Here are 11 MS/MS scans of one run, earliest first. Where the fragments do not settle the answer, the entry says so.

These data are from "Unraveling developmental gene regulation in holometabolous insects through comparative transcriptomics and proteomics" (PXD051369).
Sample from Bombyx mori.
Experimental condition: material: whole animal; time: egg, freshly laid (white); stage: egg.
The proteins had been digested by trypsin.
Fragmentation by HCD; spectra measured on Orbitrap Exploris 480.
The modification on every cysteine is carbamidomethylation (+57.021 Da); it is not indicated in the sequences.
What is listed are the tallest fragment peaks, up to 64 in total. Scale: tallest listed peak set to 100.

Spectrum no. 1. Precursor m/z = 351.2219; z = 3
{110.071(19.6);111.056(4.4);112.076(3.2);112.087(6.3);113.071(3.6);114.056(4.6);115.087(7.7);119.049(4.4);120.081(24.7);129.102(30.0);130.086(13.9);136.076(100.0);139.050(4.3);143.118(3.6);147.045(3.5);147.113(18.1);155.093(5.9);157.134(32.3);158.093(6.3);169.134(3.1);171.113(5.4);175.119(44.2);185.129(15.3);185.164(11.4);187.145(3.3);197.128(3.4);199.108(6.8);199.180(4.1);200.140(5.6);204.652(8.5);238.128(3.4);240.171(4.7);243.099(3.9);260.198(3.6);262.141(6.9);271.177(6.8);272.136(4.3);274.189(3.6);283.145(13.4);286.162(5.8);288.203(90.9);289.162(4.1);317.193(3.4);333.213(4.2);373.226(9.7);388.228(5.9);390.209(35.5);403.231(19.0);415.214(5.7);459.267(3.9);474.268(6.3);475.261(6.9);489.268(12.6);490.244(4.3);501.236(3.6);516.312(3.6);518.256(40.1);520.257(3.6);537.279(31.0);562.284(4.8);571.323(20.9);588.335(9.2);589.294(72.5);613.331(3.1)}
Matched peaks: no ion series assigned
Top candidate: no peptide assigned

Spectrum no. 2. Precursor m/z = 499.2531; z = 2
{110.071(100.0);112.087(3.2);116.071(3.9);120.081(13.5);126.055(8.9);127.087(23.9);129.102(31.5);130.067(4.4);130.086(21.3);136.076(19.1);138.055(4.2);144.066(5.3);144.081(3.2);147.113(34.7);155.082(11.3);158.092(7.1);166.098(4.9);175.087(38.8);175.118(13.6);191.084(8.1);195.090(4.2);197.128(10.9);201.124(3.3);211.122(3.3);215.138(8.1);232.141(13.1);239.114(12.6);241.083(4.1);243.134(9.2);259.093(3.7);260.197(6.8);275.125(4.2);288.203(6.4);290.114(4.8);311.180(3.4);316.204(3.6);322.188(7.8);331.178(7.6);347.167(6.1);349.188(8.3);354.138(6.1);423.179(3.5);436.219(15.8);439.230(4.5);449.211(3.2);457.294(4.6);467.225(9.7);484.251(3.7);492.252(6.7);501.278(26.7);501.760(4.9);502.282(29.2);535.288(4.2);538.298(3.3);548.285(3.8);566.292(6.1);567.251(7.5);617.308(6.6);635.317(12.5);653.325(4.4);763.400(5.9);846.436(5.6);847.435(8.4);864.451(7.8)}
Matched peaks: no ion series assigned
Top candidate: unidentified

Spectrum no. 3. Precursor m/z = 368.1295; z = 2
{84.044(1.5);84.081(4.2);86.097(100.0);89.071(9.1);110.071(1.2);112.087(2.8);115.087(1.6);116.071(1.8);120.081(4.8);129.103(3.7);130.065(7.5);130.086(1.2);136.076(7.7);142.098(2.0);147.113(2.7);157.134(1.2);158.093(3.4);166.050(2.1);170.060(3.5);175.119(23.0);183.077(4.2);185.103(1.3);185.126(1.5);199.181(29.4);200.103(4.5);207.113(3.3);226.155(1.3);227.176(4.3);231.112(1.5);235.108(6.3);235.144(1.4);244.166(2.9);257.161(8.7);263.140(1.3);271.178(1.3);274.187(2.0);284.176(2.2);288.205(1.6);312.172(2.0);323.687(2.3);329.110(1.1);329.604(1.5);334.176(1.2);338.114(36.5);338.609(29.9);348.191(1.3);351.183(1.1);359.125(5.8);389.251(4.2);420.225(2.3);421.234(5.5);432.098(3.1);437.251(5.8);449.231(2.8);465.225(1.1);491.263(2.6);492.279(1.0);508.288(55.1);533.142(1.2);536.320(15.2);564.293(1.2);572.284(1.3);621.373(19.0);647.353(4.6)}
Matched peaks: no ion series assigned
Top candidate: unidentified

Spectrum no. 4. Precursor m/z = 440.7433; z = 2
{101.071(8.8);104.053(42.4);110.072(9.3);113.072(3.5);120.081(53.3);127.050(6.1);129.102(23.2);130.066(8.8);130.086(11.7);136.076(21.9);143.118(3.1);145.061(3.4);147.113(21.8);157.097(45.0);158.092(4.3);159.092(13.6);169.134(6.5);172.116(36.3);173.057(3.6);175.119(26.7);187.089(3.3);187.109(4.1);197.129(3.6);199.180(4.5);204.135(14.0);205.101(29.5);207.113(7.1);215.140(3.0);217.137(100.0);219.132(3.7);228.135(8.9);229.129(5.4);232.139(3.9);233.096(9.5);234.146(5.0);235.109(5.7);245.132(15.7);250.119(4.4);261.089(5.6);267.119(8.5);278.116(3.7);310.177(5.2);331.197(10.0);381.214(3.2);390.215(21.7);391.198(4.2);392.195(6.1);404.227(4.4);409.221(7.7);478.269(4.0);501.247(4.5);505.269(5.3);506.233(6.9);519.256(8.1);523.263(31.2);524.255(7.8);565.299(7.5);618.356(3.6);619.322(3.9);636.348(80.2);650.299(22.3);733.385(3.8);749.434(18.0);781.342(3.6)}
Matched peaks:
104.053: immonium M
136.076: immonium Y
158.092: y1-NH3
175.119: y1
207.113: YA-CO internal
217.137: a2
228.135: IN internal
229.129: y2-NH3
235.109: YA internal
245.132: b2
250.119: NY-CO internal
278.116: NY internal
391.198: INY internal
392.195: y3-NH3
409.221: y3
506.233: y4-NH3
523.263: y4
619.322: y5-NH3
636.348: y5
749.434: y6
Top candidate: MIINYAR
Assignment confidence: 85%
Also possible: none
Molecular formula: C39H65N11O10S
Calculated mass: 879.4637 Da
Precursor mass error: +9.5 ppm
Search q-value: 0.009
Protein match: Beta-hexosaminidase (A0A8R2AJL6)
Likely co-fragmented peptide: TMMEWGK, 2+, precursor 441.70. Ions: y1 147.113, y2 204.135, b2 233.096, y3 390.215, y4 519.256, y5 650.299, y6 781.342

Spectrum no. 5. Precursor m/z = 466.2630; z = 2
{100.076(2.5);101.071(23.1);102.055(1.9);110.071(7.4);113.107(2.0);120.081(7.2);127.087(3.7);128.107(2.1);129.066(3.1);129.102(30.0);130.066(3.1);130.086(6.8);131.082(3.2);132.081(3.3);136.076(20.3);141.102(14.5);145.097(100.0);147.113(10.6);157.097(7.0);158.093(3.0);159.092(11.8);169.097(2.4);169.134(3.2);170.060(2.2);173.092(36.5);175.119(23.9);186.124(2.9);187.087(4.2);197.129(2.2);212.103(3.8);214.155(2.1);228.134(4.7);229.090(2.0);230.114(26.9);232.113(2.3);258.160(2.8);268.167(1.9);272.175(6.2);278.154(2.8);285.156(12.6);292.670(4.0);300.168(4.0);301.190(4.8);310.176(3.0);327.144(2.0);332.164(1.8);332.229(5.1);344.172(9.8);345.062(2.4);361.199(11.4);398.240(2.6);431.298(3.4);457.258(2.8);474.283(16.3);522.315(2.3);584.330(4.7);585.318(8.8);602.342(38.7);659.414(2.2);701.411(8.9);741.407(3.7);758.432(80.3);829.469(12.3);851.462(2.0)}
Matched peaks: no ion series assigned
Top candidate: no confident match

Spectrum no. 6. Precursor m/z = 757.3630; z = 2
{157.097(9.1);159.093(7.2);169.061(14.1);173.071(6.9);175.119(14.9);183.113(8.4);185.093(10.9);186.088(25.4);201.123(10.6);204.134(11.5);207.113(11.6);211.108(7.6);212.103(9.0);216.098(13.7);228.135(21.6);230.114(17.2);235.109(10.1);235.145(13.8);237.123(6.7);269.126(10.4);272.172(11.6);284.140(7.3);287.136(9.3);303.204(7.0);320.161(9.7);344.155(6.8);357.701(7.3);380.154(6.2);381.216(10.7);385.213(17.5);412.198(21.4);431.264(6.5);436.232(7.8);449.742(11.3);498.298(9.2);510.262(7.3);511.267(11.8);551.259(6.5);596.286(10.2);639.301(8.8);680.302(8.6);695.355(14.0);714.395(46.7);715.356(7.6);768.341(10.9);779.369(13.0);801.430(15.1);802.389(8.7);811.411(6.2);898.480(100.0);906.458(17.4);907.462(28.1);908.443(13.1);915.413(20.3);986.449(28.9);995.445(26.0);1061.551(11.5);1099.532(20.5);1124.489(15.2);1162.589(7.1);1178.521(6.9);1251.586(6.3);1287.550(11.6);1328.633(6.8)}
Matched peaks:
175.119: y1
211.108: b2-NH3
228.135: b2
436.232: y3
551.259: y4
680.302: y5
779.369: y6
995.445: y8
Top candidate: LNYKSEVEDNFR
Assignment confidence: 90%
Also possible: none
Molecular formula: C66H100N18O23
Calculated mass: 1512.7209 Da
Precursor mass error: -6.2 ppm
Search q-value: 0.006
Protein match: Cysteine proteinase (cysteine proteinase: BCP, Q26425)

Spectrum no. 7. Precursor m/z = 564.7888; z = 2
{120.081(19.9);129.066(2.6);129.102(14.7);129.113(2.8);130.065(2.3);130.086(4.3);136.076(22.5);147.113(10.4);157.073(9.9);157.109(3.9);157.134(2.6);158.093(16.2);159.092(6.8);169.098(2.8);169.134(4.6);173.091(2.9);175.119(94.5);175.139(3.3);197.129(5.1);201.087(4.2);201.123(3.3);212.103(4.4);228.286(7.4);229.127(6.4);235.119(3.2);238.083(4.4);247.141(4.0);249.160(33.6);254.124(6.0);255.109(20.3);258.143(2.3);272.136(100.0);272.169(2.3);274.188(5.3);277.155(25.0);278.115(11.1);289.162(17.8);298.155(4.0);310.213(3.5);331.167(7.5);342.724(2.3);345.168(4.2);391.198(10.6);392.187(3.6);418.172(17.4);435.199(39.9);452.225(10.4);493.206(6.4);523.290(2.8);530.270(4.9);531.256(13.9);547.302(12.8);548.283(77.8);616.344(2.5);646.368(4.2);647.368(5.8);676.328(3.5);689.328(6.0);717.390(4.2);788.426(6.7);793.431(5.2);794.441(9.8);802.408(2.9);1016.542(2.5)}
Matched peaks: no ion series assigned
Top candidate: unknown

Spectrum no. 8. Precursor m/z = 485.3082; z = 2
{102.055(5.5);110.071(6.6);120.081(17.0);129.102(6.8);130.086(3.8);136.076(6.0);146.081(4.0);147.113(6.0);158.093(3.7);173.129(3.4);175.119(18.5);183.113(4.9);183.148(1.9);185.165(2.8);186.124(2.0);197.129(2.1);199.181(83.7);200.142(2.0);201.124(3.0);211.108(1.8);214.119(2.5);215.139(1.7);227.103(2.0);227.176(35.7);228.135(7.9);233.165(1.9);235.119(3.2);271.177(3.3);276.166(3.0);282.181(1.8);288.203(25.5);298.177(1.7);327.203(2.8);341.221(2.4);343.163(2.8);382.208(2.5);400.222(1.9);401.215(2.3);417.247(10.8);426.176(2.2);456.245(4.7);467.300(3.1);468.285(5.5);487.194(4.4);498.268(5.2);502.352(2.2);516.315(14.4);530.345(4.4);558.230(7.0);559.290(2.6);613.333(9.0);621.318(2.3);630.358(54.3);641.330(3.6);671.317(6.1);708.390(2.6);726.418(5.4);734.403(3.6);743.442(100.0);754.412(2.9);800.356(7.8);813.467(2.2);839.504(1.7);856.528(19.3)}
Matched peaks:
102.055: immonium E
158.093: y1-NH3
175.119: y1
186.124: NV-CO internal
199.181: a2
200.142: LN-CO internal
214.119: NV internal
227.176: b2
228.135: LN internal
271.177: y2-NH3
288.203: y2
327.203: LNV internal
341.221: LLN internal
343.163: NVE internal
400.222: y3-NH3
417.247: y3
456.245: LNVE internal
516.315: y4
613.333: y5-NH3
630.358: y5
726.418: y6-NH3
743.442: y6
839.504: y7-NH3
856.528: y7
Top candidate: LLLNVEIR
Assignment confidence: 99%
Also possible: none
Molecular formula: C44H80N12O12
Calculated mass: 968.6019 Da
Precursor mass error: -0.0 ppm
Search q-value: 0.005
Protein match: Staphylococcal nuclease domain-containing protein 1 (Tudor-SN, D9N4J4)

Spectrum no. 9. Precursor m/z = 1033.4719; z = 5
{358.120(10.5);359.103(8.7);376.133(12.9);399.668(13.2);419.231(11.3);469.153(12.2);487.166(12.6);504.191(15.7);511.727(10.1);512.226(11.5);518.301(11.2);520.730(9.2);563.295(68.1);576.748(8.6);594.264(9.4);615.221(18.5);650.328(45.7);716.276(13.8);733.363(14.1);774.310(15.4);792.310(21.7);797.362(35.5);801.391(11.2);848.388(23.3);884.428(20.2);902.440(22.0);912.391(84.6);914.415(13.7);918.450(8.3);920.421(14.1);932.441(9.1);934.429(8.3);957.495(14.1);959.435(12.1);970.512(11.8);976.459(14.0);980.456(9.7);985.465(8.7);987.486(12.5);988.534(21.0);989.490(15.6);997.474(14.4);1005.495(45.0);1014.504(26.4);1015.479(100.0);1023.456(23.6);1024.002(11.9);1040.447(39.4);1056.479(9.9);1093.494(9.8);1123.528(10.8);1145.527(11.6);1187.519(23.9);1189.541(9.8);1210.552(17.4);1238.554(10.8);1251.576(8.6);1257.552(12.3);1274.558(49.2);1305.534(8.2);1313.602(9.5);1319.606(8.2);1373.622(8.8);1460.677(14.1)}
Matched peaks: no ion series assigned
Top candidate: no reliable match

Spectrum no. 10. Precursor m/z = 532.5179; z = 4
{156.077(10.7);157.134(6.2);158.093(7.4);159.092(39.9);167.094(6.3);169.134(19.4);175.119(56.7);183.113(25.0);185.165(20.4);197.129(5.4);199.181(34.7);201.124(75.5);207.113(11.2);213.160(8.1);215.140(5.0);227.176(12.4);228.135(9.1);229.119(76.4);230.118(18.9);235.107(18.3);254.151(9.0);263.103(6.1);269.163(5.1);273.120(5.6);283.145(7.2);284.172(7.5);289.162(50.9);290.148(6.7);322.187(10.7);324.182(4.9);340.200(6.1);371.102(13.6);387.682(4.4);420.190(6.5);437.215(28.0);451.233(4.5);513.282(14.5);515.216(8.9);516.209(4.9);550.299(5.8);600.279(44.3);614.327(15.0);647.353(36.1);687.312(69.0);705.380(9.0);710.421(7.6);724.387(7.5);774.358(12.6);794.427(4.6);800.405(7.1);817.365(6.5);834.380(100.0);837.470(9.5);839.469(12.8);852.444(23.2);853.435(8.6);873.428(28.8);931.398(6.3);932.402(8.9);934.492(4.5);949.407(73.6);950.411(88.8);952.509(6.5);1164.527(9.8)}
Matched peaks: no ion series assigned
Top candidate: unassigned
Some peaks fit a peptide that may have been co-isolated: IDFSYFDR, 2+, precursor 531.75. Ions: y1 175.119, b2 229.119, y2 290.148, y3 437.215, y4 600.279, y5 687.312, y6 834.380, y7 949.407

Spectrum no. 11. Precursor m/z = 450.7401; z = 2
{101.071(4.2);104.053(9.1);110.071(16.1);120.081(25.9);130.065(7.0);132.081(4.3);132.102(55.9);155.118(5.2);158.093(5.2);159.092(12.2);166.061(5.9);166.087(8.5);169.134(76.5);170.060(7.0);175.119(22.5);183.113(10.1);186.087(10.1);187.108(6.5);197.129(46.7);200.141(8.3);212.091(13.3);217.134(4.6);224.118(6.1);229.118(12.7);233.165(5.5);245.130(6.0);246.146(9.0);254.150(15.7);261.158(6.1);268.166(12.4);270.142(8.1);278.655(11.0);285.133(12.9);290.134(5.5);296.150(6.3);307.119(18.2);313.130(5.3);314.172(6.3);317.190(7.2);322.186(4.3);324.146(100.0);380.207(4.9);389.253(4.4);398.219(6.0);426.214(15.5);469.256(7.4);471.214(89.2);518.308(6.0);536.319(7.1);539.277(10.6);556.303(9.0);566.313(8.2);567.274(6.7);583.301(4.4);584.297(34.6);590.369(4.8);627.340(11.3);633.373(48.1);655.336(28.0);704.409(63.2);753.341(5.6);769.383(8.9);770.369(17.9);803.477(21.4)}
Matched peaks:
110.071: immonium H
120.081: immonium F
132.102: y1
159.092: immonium W
229.118: y2-NH3
246.146: y2
296.150: a2
324.146: b2
398.219: HFL internal
469.256: HFLA internal
471.214: b3
556.303: a4
584.297: b4
627.340: a5
655.336: b5
769.383: b6
Top candidate: WHFLANL
Assignment confidence: 65%
Also possible: none